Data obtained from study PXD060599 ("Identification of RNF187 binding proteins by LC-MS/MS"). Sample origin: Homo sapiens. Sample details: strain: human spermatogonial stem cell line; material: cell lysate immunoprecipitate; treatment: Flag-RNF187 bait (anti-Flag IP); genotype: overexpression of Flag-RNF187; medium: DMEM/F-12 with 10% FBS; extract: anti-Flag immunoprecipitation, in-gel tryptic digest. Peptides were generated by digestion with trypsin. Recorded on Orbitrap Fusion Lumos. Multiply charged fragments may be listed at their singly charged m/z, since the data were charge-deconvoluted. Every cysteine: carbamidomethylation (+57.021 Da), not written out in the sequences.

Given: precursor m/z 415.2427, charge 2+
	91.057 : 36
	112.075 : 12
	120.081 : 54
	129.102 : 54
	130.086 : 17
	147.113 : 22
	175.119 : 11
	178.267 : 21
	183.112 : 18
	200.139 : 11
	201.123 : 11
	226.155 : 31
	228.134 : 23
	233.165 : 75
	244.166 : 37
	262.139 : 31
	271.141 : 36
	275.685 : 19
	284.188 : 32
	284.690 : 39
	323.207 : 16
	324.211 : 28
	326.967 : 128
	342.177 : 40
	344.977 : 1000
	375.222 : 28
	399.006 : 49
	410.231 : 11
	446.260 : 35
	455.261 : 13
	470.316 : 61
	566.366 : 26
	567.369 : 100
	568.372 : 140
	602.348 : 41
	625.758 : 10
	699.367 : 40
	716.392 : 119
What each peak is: 716.392 y_6, 129.102 y_1-18, 602.348 y_5, 699.367 y_6-17, 446.260 y_4, 262.139 y_2, 375.222 y_3, 228.134 b_2, 147.113 y_1, 130.086 y_1-17, 455.261 b_4, 200.139 a_2
Peptide: INK[+27.9949]ALDK
Posterior probability: 0.90
Could also be: none
Mods: formylation on K3; Calculated mass: 828.4705 Da; Precursor mass error: +0.4 ppm; Cleavages seen: 6 of 6; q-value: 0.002; Taxon: Homo sapiens; Neutral mass: 828.471 Da; Residues whose order the peaks leave open: none